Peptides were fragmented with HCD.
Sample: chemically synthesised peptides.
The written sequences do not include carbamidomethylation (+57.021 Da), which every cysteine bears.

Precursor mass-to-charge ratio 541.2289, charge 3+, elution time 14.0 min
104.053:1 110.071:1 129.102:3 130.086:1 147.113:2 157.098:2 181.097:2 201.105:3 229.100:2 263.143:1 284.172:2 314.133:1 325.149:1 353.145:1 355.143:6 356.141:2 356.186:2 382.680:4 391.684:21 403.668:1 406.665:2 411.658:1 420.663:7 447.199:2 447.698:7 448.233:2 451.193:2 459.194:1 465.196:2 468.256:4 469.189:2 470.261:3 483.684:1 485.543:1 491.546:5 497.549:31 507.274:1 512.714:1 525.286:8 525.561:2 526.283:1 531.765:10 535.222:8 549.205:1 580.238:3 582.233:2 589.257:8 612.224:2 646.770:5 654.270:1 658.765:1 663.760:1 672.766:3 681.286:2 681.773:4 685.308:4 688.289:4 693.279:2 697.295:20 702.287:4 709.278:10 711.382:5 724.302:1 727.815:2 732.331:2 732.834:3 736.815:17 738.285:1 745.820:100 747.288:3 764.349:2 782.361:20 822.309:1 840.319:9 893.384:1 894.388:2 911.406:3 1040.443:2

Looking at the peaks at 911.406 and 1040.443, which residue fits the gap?
The gap is 129.037, which matches glutamate (E), residue mass 129.043.

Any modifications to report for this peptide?
No, none to report.

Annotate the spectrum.
147.113 (y1 +K), 284.172 (y2 +H), 468.256 (y4 +PS), 263.143 (y5++ +G), 685.308 (y6 +C), 782.361 (y7 +P), 391.684 (y7++), 911.406 (y8 +E), 1040.443 (y9 +E), 589.257 (y10++ +H), 646.770 (y11++ +D), 697.295 (y12++ +T), 465.196 (y12+++), 745.820 (y13++ +P), 497.549 (y13+++), 229.100 (b2 +MP), 582.233 (b5 +TDH), 356.141 (b6++ +E), 840.319 (b7 +E), 420.663 (b7++), 469.189 (b8++ +P), 549.205 (b9++ +C), 738.285 (b13++), 129.102 (y1-H2O), 130.086 (y1-NH3), 764.349 (y7-H2O), 382.680 (y7-H2O++), 447.199 (y8-H2O++), 688.289 (y12-H2O++), 736.815 (y13-H2O++), 822.309 (b7-H2O), 411.658 (b7-H2O++), 201.105 (a2), 535.222 (prec-H2O+++), 314.133 (internal PTD), 451.193 (internal PTDH), 580.238 (internal PTDHE), 709.278 (internal PTDHEE), 104.053 (imm M), 110.071 (imm H)

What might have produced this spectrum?
- MPTDHEEPCGPSHK (very high, 99%)